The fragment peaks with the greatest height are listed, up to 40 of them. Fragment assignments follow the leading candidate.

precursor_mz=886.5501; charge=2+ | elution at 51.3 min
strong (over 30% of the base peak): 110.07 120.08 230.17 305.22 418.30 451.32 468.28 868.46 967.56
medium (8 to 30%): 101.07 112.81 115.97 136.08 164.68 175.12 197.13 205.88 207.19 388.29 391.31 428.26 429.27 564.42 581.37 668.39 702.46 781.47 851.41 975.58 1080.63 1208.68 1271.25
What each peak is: 101.07 (imm. Q), 136.08 (imm. Y), 305.22 (whole tag), 451.32 (y1), 468.28 (b1), 581.37 (b2), 668.39 (b3), 781.47 (b4), 967.56 (b6), 1080.63 (b7), 1208.68 (b8)
First choice: [+304.2071]-YISIADIQIK[+304.2071] (confident)
Modifications: a TMTpro tag on the N-terminus and a TMTpro tag on K10 | Molecular formula: C70[13C]14H140N14[15N]4O22 | Matched intensity: 46% | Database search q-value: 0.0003 | Protein match: Striatin-interacting proteins 2 (Strip2, Q8C9H6) | Position in protein: 481-490 | Residues whose order the peaks leave open: A5-D6

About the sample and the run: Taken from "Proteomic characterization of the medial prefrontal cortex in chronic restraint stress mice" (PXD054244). The biological source of the sample is Mus musculus. Sample conditions: material: medial prefrontal cortex. Cleaved with trypsin. The spectra were recorded on Orbitrap Fusion Lumos.